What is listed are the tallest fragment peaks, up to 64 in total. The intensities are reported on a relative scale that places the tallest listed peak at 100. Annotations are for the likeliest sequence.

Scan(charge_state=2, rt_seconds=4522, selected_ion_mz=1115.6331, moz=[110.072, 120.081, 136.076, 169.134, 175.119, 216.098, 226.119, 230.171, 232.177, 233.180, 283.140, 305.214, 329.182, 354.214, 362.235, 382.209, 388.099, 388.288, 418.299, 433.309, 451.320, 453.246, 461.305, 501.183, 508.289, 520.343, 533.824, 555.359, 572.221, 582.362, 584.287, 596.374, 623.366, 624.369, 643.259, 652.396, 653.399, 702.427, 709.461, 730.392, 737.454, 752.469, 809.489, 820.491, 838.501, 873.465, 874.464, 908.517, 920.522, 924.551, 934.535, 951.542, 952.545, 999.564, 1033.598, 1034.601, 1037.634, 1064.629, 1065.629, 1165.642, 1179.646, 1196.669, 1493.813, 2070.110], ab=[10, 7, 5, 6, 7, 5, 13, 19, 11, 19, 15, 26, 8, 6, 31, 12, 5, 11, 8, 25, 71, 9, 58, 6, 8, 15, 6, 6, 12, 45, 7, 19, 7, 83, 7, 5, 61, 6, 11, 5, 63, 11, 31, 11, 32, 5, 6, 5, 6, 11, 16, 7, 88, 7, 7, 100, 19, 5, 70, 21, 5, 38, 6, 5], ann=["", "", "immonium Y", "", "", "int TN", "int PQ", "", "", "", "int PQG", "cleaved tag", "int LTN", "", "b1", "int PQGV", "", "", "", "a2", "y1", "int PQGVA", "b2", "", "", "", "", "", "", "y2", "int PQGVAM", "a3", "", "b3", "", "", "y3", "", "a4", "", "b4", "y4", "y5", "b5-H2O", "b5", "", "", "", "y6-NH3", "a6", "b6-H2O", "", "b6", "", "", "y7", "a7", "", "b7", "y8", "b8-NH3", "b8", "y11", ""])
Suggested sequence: [TMTpro]-GVYLTNIMPQGVAMK[TMTpro] (prob. 99%)
Calculated monoisotopic mass: 2229.2511 Da
Cleavages seen: 13 of 14
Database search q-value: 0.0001
Protein: Na/Pi cotransporter C-terminal-associated protein 1 (Pdzk1, A0A0R4J1V0)
Organism: Mus musculus
Precursor neutral mass: 2229.252 Da

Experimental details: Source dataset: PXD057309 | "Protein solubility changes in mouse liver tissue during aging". Source species: Mus musculus. Sample conditions: run type: fraction series; material: liver; fraction: 15. The protease used was trypsin. Instrument and fragmentation method: Orbitrap Exploris 480, HCD.